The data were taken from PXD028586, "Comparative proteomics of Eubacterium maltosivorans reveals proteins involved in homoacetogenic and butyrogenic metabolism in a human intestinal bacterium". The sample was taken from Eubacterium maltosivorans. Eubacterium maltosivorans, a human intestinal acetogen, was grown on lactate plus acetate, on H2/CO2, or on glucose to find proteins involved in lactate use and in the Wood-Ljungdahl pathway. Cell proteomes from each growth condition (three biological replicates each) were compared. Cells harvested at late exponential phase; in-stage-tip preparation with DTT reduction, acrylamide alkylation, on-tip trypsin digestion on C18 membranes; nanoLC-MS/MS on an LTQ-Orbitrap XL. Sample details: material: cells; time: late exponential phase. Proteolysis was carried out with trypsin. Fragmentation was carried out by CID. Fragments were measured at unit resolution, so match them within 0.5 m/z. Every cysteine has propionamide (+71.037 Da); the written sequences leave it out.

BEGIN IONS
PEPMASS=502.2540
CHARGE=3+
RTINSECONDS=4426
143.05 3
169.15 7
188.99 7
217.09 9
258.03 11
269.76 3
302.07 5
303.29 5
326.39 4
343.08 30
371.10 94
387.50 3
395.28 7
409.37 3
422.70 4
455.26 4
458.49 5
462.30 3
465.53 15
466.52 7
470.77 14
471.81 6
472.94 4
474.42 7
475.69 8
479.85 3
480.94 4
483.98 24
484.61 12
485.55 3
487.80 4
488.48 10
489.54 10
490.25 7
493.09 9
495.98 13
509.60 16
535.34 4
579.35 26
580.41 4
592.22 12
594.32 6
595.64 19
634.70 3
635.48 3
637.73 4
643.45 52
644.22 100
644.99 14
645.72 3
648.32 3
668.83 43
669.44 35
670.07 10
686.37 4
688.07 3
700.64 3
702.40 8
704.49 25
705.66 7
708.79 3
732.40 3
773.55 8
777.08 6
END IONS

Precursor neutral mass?
1503.740 Da, found by subtracting 1.00728 from the m/z and multiplying the difference by 3.

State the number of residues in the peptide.
It contains 14 residues.

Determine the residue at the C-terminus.
It is lysine (K).

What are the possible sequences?
PAFGDPFAGNVERK [0.99]

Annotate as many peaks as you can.
303.29 (y2) | 702.40 (y6) | 773.55 (y7) | 387.50 (y7^2+) | 509.60 (y9^2+) | 595.64 (y11^2+) | 668.83 (y12^2+) | 704.49 (y13^2+) | 169.15 (b2) | 732.40 (b7)

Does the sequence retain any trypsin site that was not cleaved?
1 found, after R13.

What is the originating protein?
Ubiquinone biosynthesis protein COQ7 (CPZ25_005455, A0A4V1GLS4), residues 2 to 15.

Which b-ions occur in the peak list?
b2 and b7.